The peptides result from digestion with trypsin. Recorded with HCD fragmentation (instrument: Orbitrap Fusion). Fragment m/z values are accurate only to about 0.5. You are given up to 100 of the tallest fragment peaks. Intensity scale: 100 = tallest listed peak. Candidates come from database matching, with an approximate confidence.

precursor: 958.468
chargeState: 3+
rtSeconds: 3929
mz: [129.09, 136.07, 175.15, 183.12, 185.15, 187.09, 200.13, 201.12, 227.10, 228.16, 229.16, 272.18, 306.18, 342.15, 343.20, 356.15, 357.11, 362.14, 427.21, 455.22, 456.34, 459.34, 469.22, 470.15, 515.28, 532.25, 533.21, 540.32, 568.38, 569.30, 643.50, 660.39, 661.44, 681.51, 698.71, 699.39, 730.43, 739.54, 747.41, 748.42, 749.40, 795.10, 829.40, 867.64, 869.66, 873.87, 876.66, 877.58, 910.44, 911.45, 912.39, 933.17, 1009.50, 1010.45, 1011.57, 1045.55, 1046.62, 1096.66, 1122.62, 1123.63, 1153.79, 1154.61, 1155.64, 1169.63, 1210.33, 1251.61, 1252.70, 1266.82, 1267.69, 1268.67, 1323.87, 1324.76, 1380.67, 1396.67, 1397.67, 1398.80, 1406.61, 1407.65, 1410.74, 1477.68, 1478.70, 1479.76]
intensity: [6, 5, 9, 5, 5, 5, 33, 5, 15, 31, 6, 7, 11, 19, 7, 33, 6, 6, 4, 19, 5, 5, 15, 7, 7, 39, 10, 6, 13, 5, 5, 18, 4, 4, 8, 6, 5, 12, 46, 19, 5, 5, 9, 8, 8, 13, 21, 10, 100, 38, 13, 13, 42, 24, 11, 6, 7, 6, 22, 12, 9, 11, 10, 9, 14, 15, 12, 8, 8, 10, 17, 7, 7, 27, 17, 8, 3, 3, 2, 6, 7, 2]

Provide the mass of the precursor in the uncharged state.
2872.382 Da, which is the difference m/z − 1.00728 multiplied by 3.

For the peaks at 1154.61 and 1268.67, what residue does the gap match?
The distance between the peaks is 114.06, which fits the residue mass of asparagine (N), 114.04.

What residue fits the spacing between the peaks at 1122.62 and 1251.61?
Peak-to-peak difference 128.99; matches glutamate (E), residue mass 129.04.

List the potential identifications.
NLNIINTHAYNQPEELVYSQPEMR
ID confidence: 99%

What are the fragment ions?
immonium Y 136.07
y1 175.15
a2 200.13
b2 228.16
y2 306.18
b3 342.15
b4 455.22
b4 iso1 456.34
y4-NH3 515.28
y4 532.25
y4 iso1 533.21
b5 568.38
b5 iso1 569.30
y5 660.39
y5 iso1 661.44
y12++ 739.54
y6 747.41
y6 iso1 748.42
b15-H2O++ 867.64
b15++ 876.66
y7 910.44
y7 iso1 911.45
b16++ or y15-H2O++ 933.17
y8 1009.50
y8 iso1 1010.45
y18++ 1096.66
y9 1122.62
y9 iso1 1123.63
y19++ 1153.79
b10 1154.61
b10 iso1 1155.64
y20++ 1210.33
y10 1251.61
y10 iso1 1252.70
y21++ 1266.82
b11 1268.67
y22++ 1323.87
y11 1380.67
b12 1396.67
b12 iso1 1397.67
y12 1477.68
y12 iso1 1478.70

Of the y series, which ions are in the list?
y1, y2, y4, y5, y6, y7, y8, y9, y10, y11, y12, y18, y19, y20, y21 and y22.

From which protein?
Tyrosine-protein phosphatase non-receptor type 14 (Ptpn14, Q62130), residues 468 to 491; number of other genes with the same peptide: 1.

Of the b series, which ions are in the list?
b2, b3, b4, b5, b10, b11, b12 and b15.

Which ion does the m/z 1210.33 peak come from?
m/z 1210.33 is assigned as y20++, that is, the last 20 residues (INTHAYNQPEELVYSQPEMR), charge 2+.